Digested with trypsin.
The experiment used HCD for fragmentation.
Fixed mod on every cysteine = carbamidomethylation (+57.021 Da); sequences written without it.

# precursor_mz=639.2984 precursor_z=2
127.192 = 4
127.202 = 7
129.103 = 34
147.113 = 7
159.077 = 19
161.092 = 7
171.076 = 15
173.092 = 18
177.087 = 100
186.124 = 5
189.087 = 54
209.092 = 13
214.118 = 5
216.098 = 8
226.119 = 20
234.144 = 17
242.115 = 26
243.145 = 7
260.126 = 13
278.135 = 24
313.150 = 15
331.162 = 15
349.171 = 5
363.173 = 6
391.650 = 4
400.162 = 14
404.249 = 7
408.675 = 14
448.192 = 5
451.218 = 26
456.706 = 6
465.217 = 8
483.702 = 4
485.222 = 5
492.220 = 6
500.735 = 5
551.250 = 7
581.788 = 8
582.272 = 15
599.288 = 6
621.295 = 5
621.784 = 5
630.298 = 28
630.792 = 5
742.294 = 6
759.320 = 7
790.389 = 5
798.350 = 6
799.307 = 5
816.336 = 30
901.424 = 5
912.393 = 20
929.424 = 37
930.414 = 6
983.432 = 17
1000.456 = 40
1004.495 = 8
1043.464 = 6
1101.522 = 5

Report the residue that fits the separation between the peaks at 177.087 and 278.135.
Spacing 101.048 -> threonine (T), residue mass 101.048.

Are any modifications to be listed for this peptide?
No.

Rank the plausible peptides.
#1 NKNNQCGIATSA | very strong, 99%

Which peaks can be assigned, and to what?
177.087 y(2), 189.087 int TS, 1000.456 b(9), 929.424 b(8), 816.336 b(7), 630.298 p-H2O++, 278.135 y(3), 912.393 b(8)-NH3, 226.119 b(2)-NH3, 159.077 y(2)-H2O, 173.092 int AT, 983.432 b(9)-NH3, 331.162 y(4)-H2O, 582.272 y(11)++, 171.076 int TS-H2O, 400.162 b(7)-NH3++, 408.675 b(7)++, 260.126 y(3)-H2O, 465.217 b(8)++, 243.145 b(2), 759.320 b(6), 161.092 int TS-CO, 551.250 b(10)++, 599.288 b(5), 742.294 b(6)-NH3, 492.220 b(9)-NH3++, 456.706 b(8)-NH3++, 630.792 p-NH3++, 901.424 a(8), 1101.522 b(10), 500.735 b(9)++, 349.171 y(4), 799.307 b(7)-NH3

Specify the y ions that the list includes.
y2, y3, y4 and y11.

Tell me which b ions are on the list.
b2, b5, b6, b7, b8, b9 and b10.